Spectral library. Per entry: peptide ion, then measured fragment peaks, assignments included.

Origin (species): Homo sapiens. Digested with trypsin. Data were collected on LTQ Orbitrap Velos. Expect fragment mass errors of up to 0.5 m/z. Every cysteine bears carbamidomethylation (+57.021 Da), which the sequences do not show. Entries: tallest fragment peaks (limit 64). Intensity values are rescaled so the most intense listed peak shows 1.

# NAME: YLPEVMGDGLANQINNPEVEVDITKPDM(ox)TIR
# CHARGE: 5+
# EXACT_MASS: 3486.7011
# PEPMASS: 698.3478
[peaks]
* 353.18(0.11)
* 441.17(0.11)
* 455.31(0.12)
* 489.36(0.15)
* 511.27(0.11)
* 525.23(0.15)
* 526.35(0.11)
* 538.40(0.14)
* 539.43(0.11)
* 545.60(0.13)
* 546.43(0.14)
* 556.84(0.12)
* 573.86(0.16)
* 574.72(0.13)
* 581.38(0.11)
* 587.24(0.77) (y15 3+)
* 587.98(0.15)
* 595.42(0.18)
* 602.26(0.14) (b5)
* 603.46(0.50) (y10 2+)
* 604.54(0.33)
* 613.44(0.14)
* 627.29(0.12)
* 636.62(0.11)
* 638.35(0.17)
* 640.61(0.22)
* 647.15(0.16)
* 652.63(0.24)
* 653.37(0.36)
* 654.28(0.21)
* 655.30(0.13)
* 662.16(0.21)
* 663.27(0.32) (y17 3+)
* 664.21(0.30)
* 709.01(0.13)
* 717.54(0.44) (y12 2+)
* 718.37(0.11)
* 727.57(0.11)
* 743.60(0.28)
* 767.14(0.50) (y13 2+)
* 768.09(0.25)
* 770.15(0.14)
* 775.90(0.12)
* 781.64(0.33) (y20 3+)
* 790.91(0.19)
* 799.70(1.00)
* 804.20(0.38)
* 805.35(0.71) (y21 3+)
* 822.92(0.13)
* 862.30(0.14)
* 865.72(0.18) (b16 2+)
* 870.01(0.12)
* 872.04(0.26)
* 880.12(0.71) (y15 2+)
* 880.98(0.20)
* 937.17(0.11) (y16 2+)
* 938.18(0.14)
* 962.45(0.15) (b9)
* 963.38(0.14)
* 968.59(0.12)
* 994.69(0.35)
* 995.50(0.13)
* 1051.44(0.12)
* 1075.51(0.11) (b10)
Assignment confidence: 99%

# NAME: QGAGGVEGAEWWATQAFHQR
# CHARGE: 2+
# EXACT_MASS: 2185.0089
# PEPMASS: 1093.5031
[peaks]
* 354.08(0.27) (b5-NH3)
* 425.19(0.22)
* 440.30(0.24) (y3)
* 453.05(0.27) (b6-NH3)
* 582.22(0.30) (b7-NH3)
* 587.28(0.29) (y4)
* 593.24(0.11)
* 639.29(0.19) (b8-NH3)
* 658.40(0.34) (y5)
* 659.45(0.16) (y5 isotope)
* 710.33(0.40) (b9-NH3)
* 769.35(0.11) (y6-NH3)
* 780.34(0.12)
* 786.37(0.47) (y6)
* 787.31(0.14) (y6 isotope)
* 794.23(0.15)
* 817.76(0.20)
* 838.38(0.14) (b10-H2O)
* 839.35(0.26) (b10-NH3)
* 840.53(0.18) (b10-NH3 isotope)
* 859.02(0.27) (y14 2+)
* 887.40(0.87) (y7)
* 888.46(0.14) (y7 isotope)
* 908.17(0.12)
* 911.38(0.12)
* 931.09(0.11)
* 941.43(0.18) (y8-NH3)
* 958.41(1.00) (y8)
* 959.45(0.35) (y8 isotope)
* 965.51(0.24) (y17 2+)
* 979.67(0.11)
* 1000.95(0.14) (y18 2+)
* 1003.49(0.13)
* 1007.57(0.12)
* 1015.49(0.11)
* 1020.36(0.17)
* 1025.46(0.26) (b11-NH3)
* 1040.04(0.11)
* 1049.86(0.11)
* 1054.71(0.14)
* 1057.57(0.11)
* 1058.57(0.11)
* 1062.80(0.18)
* 1127.63(0.17)
* 1137.42(0.10)
* 1144.47(0.96) (y9)
* 1145.56(0.37) (y9 isotope)
* 1153.44(0.15)
* 1211.62(0.23)
* 1311.98(0.11)
* 1313.68(0.10) (y10-NH3)
* 1330.60(0.72) (y10)
* 1331.63(0.52) (y10 isotope)
* 1459.72(0.58) (y11)
* 1460.74(0.11) (y11 isotope)
* 1530.67(0.11) (y12)
* 1531.76(0.17)
* 1582.64(0.23) (b16-NH3)
* 1587.75(0.52) (y13)
* 1588.77(0.45) (y13 isotope)
* 1716.80(0.34) (y14)
* 1717.72(0.14) (y14 isotope)
* 1866.72(0.13) (b18-NH3)
* 1867.76(0.14) (b18-NH3 isotope)
Assignment confidence: 90%